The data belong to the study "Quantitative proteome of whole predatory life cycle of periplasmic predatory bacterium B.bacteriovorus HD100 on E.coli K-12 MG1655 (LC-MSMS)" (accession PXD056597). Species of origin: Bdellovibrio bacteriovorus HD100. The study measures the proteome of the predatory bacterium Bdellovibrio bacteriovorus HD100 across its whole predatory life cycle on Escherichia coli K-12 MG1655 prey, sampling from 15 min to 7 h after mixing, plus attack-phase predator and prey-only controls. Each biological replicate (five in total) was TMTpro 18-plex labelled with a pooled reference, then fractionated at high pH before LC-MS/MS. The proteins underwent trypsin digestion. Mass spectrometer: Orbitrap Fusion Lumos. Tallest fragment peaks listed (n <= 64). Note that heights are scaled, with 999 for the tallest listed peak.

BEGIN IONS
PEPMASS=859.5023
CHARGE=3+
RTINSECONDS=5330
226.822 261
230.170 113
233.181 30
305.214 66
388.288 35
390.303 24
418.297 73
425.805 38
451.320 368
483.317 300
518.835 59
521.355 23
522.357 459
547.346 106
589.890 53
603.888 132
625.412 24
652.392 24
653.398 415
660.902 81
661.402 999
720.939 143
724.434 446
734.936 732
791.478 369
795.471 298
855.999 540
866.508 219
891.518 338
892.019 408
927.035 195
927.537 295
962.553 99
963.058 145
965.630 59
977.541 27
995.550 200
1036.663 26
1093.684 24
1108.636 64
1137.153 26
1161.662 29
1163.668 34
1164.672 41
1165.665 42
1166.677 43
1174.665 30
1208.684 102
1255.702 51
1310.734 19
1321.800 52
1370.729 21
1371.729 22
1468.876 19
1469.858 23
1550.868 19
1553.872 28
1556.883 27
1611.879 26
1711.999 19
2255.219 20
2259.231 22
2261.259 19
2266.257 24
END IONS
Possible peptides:
#1 (tmtpro)-LK(tmtpro)DAGLDFIEAAAMAK(tmtpro) (confident)
Modified residues: a TMTpro tag on the N-terminus, a TMTpro tag on K2 and a TMTpro tag on K16; Molecular formula: C98[13C]21H197N21[15N]6O32S; Theoretical neutral mass: 2575.4865 Da; Explained intensity: 85%; Protein match: Short/branched chain specific acyl-CoA dehydrogenase, mitochondrial (Bd1973, Q6MLN4); Organism: Bdellovibrio bacteriovorus; Measured neutral mass: 2575.485 Da; Order not shown by the fragments: none
Peak identities:
ion	m/z
y1	451.320
y2	522.357
y3	653.398
y4	724.434
y5	795.471
y6	866.508
y7	995.550
y8	1108.636
y9	1255.702
y10	1370.729
y13	1611.879
b1	418.297
b2²⁺	425.805
b3	965.630
b3²⁺	483.317
b4	1036.663
b4²⁺	518.835
b5	1093.684
b5²⁺	547.346
b6²⁺	603.888
b7	1321.800
b7²⁺	661.402
b8	1468.876
b8²⁺	734.936
b9²⁺	791.478
b10²⁺	855.999
b11²⁺	891.518
b12²⁺	927.035
b13²⁺	962.553
y7-H2O	977.541
b7-H2O²⁺	652.392
a1	390.303
intact tag	305.214
b11²⁺ 13C	892.019
b12²⁺ 13C	927.537
b13²⁺ 13C	963.058
y10 13C	1371.729